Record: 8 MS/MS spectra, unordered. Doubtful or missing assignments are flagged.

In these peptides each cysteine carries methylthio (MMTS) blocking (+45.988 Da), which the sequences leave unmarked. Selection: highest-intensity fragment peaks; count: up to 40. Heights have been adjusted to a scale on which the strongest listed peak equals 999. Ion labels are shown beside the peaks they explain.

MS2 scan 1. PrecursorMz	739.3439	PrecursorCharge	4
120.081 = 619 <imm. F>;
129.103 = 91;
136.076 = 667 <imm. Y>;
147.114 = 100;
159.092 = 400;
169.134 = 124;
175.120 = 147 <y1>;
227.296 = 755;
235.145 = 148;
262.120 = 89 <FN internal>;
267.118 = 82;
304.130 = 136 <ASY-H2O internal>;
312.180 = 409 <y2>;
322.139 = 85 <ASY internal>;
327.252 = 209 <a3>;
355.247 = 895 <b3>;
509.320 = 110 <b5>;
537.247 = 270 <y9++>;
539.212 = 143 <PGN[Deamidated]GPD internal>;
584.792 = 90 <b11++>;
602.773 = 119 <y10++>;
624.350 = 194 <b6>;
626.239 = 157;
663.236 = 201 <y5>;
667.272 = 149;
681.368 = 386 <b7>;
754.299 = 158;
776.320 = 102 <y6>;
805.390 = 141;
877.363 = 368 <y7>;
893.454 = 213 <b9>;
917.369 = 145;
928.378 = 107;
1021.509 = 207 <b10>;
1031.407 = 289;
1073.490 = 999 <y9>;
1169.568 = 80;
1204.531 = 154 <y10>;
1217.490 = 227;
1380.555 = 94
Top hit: RVVPGN[Deamidated]GPDQFNFASYMPVTLSCDHR [highly likely]
Organism: Arabidopsis thaliana
Measured neutral mass: 2953.346 Da

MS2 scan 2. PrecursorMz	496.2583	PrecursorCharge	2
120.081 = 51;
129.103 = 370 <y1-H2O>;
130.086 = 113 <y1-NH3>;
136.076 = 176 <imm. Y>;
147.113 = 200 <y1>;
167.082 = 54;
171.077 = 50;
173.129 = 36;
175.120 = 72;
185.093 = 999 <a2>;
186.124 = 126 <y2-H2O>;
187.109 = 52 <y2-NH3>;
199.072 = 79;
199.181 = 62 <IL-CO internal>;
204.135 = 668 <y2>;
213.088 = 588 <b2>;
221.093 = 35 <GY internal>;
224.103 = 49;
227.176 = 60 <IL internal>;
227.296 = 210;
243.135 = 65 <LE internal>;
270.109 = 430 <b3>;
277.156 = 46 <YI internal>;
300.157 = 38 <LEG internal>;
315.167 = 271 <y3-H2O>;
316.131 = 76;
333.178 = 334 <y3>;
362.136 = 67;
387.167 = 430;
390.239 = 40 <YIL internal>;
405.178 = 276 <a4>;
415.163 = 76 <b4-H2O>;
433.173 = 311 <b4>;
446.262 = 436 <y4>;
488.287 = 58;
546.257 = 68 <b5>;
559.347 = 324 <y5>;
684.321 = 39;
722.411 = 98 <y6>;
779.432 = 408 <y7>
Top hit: [Delta:H(2)C(2)]-ADGYILEGK [highly likely]
Measured neutral mass: 990.502 Da

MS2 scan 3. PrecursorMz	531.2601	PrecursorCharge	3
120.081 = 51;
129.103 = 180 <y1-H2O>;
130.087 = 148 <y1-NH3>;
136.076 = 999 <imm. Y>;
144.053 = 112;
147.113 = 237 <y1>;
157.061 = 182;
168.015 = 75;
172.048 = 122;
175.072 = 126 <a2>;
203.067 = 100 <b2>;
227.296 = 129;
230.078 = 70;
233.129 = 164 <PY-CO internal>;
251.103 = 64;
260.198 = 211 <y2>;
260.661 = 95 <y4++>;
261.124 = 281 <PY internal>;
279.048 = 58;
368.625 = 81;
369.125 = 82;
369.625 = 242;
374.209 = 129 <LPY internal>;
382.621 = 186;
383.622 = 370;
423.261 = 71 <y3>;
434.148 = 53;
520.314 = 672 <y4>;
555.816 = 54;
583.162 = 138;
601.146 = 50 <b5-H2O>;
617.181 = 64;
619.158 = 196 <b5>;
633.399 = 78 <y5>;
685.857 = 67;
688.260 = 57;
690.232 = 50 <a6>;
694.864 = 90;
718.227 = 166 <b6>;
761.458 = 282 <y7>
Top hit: SDYDNVIGALPYLK with an aluminium ion in place of three protons (+23.958 Da) (unlocalised) [highly likely]
Organism: Arabidopsis thaliana
Measured neutral mass: 1590.758 Da

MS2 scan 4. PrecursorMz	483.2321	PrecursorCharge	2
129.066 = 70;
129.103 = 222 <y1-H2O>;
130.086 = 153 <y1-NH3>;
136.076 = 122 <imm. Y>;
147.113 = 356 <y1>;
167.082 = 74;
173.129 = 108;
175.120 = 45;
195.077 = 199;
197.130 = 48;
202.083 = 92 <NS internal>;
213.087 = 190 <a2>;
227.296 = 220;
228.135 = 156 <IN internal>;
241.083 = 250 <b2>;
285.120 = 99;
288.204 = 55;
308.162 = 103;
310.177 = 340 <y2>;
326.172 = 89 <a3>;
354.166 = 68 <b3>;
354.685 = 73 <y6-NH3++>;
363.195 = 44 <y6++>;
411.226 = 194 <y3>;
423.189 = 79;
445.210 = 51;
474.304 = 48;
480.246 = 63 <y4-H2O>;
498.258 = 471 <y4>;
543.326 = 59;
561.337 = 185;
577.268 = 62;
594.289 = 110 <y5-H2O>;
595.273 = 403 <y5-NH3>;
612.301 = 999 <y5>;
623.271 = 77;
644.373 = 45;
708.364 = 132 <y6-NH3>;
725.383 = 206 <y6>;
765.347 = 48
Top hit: EE[Dehydrated]INSTYK [about even]; E[Dehydrated]EINSTYK [about even]
The peaks do not settle the modification site.
Organism: Arabidopsis thaliana
Measured neutral mass: 964.450 Da

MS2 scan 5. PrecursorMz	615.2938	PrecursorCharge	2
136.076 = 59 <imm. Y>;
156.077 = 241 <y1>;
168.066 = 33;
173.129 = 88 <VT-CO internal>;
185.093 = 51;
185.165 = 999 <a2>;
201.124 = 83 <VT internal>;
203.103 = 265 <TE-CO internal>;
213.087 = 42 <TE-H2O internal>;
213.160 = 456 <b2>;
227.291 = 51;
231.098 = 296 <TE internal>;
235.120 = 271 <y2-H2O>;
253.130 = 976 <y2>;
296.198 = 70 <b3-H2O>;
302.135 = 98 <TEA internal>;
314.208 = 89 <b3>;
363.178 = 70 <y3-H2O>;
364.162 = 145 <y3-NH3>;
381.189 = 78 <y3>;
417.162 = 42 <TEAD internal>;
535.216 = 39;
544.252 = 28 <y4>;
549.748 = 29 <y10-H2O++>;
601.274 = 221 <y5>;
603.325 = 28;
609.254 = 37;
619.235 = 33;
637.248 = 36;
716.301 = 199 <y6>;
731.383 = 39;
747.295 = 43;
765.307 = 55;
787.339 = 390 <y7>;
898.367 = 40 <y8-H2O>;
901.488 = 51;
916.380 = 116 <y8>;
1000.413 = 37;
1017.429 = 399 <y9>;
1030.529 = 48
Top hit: LVTEADGYQPH [almost certain]
Measured neutral mass: 1228.573 Da

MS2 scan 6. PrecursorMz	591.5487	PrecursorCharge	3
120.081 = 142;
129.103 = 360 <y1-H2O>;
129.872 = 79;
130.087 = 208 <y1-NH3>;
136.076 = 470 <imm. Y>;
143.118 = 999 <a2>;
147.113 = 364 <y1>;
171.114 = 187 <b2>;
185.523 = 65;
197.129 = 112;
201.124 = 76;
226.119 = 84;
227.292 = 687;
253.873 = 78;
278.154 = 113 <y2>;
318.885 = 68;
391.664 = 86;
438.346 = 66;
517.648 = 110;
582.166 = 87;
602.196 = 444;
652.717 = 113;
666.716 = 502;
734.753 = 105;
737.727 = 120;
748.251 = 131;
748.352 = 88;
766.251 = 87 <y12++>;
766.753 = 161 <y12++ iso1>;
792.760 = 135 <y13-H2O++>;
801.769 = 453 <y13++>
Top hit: GLAGMVENCEDEYMK + a calcium ion in place of two protons (+37.947 Da) (site open) [about even]
Measured neutral mass: 1771.624 Da

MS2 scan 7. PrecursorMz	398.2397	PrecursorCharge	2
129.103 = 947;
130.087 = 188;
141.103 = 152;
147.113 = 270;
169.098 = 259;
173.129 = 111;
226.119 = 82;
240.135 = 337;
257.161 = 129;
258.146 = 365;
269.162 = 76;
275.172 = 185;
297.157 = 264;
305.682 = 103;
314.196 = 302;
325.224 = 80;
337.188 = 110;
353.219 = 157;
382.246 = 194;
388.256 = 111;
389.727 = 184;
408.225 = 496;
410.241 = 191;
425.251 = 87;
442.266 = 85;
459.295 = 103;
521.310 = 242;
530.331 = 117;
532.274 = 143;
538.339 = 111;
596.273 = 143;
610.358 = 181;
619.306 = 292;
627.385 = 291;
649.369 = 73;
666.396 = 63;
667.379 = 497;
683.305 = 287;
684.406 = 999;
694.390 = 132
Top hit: no peptide assigned
Measured neutral mass: 794.465 Da

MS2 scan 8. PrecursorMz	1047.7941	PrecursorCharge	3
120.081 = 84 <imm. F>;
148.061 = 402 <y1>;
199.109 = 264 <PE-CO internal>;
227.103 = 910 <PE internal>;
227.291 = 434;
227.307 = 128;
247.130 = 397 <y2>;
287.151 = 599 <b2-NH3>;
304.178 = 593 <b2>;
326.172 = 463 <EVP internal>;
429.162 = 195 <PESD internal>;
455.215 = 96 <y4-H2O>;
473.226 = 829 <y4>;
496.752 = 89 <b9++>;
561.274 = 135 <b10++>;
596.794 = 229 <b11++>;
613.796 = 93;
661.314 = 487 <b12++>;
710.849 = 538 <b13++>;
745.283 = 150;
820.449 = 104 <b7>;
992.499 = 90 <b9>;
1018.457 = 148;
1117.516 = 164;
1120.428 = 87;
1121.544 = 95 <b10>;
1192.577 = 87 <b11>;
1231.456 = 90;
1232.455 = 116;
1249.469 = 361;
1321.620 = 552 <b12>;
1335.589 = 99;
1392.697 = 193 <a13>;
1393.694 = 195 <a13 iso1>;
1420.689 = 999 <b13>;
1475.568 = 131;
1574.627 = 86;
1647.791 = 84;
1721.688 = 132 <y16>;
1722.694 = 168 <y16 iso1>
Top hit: FRPPPPQGDEAEVPESDMGQSSSNEPEVE [highly likely]
Organism: Arabidopsis thaliana
Measured neutral mass: 3140.360 Da

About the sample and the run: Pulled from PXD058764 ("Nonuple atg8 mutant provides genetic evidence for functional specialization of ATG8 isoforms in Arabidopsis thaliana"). Sample source (organism): Arabidopsis thaliana. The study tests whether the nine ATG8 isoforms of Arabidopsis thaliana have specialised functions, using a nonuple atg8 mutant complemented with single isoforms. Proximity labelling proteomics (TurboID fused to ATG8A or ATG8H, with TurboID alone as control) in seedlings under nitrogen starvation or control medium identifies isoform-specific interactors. Sample conditions: strain: Col-0; material: seedlings, 7-day-old; extract: streptavidin pull-down of biotinylated proteins, on-bead trypsin digest. Proteins were digested with trypsin. Spectra were recorded on Orbitrap Exploris 480 using HCD fragmentation.